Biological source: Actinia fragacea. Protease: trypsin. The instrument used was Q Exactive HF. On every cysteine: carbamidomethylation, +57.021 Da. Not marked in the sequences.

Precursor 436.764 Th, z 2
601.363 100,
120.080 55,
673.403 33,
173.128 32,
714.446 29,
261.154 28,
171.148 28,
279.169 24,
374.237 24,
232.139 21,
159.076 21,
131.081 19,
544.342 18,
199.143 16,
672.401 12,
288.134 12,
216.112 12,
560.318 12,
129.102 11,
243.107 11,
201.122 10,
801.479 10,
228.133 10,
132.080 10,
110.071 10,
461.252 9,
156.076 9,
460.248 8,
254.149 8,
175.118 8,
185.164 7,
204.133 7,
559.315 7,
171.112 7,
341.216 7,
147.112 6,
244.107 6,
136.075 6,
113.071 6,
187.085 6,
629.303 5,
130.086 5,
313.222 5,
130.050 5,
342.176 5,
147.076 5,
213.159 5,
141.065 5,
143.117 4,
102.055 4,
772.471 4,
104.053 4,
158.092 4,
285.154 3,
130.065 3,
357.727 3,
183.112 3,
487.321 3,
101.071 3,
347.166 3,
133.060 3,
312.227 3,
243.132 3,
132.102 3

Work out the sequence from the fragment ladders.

From precursor m/z 436.764 and charge 2+, the neutral mass comes to 871.513 Da.

From the C-terminus, the y series, with water plus one proton (19.018) as its origin:
y1 147.112: +128.094 = K
y2 204.133: +57.021 = G
y3 261.154: +57.021 = G
y4 374.237: +113.083 = L/I
y5 487.321: +113.084 = L/I
y6 544.342: +57.021 = G
y7 601.363: +57.021 = G
y8 714.446: +113.083 = L/I
y9 801.479: +87.033 = S
Last y -> MH+ (whole peptide): 71.04 = A

For the matched peptide, ASLGGILGGK, the calculated mass is 871.513 Da. Caveat: nothing in these steps tells L from I.

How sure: firm, 99%
Fragment annotation:
mz,ion
601.363,y7
714.446,y8
261.154,y3
374.237,y4
159.076,b2
131.081,a2
544.342,y6
129.102,y1-H2O
801.479,y9
228.133,LGG internal
254.149,b3-H2O
204.133,y2
341.216,LGGI internal
147.112,y1
130.086,y1-NH3
141.065,b2-H2O
357.727,y8++
487.321,y5